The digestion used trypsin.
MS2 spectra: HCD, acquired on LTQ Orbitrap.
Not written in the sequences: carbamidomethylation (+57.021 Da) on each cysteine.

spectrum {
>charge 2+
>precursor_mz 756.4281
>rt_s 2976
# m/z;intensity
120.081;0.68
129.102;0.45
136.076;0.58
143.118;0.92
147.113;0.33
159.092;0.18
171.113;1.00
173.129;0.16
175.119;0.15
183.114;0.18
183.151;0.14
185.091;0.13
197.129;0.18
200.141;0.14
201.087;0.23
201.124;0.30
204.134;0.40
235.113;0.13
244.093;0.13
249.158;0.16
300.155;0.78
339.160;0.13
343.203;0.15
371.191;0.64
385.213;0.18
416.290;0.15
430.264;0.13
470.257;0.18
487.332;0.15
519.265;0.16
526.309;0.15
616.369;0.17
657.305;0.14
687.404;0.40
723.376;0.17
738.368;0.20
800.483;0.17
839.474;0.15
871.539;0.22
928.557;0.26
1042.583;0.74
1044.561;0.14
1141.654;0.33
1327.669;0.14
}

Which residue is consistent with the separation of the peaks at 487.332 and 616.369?
Observed 129.037, residue mass 129.043, matched to glutamate (E).

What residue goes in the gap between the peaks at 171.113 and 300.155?
The step is 129.042; glutamate (E) has residue mass 129.043 and matches it.

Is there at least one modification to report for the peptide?
The answer is no.

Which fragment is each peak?
147.11 (y1 +K), 204.13 (y2 +G), 416.29 (y4 +LV), 487.33 (y5 +A), 616.37 (y6 +E), 687.40 (y7 +A), 800.48 (y8 +I), 871.54 (y9 +A), 928.56 (y10 +G), 1042.58 (y11 +N), 1141.65 (y12 +V), 171.11 (b2 +AV), 300.16 (b3 +E), 371.19 (b4 +A), 470.26 (b5 +V), 129.10 (y1-H2O), 143.12 (a2), 201.09 (int EA)

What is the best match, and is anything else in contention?
#1 AVEAVNGAIAEALVGK [99%]

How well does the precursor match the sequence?
The calculated m/z equals 756.4250; accordingly, the error equals +4.1 ppm.